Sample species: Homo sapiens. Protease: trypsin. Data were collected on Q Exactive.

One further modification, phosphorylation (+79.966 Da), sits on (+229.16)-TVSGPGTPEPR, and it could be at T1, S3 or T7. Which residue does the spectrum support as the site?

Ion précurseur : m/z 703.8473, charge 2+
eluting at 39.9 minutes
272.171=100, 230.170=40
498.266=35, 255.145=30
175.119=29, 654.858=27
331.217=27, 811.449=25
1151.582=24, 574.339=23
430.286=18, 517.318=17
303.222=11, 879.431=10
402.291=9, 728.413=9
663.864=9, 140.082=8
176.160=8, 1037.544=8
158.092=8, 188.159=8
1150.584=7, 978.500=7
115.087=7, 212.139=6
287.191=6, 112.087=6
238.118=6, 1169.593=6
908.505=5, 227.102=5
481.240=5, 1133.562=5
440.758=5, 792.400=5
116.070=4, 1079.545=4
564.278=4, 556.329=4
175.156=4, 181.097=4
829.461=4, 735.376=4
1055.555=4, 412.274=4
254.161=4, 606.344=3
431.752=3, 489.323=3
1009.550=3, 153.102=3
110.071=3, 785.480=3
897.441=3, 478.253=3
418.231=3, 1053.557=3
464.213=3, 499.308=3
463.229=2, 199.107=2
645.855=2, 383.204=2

T7 accounts for b3 at 517.318, b4 at 574.339 and b6 at 728.413, which S3 cannot do. b1 at 331.217, b2 at 430.286 and b4 at 574.339 will fit T7 but will not fit T1. The modification is located at T7, i.e. (+229.16)-TVSGPGT(+79.97)PEPR.

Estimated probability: 99%
Assignments: 112.09 = Imm-R-NH3 | 158.09 = y1-NH3 | 175.12 = y1 | 199.11 = internal-PE-CO | 227.10 = internal-PE | 230.17 = tag ion | 254.16 = y2-H2O | 255.15 = y2-NH3 | 272.17 = y2 | 303.22 = a1 | 331.22 = b1 | 383.20 = y3-H2O | 402.29 = a2 | 412.27 = b2-H2O | 430.29 = b2 | 481.24 = y4-NH3 | 489.32 = a3 | 498.27 = y4 | 499.31 = b3-H2O | 517.32 = b3 | 556.33 = b4-H2O | 574.34 = b4 | 654.86 = prec-H3PO4++ | 728.41 = b6 | 735.38 = y7-H3PO4 | 792.40 = y8-H3PO4 | 811.45 = b7-H3PO4 | 879.43 = y9-H3PO4 | 908.51 = b8-H3PO4 | 978.50 = y10-H3PO4 | 1037.54 = b9-H3PO4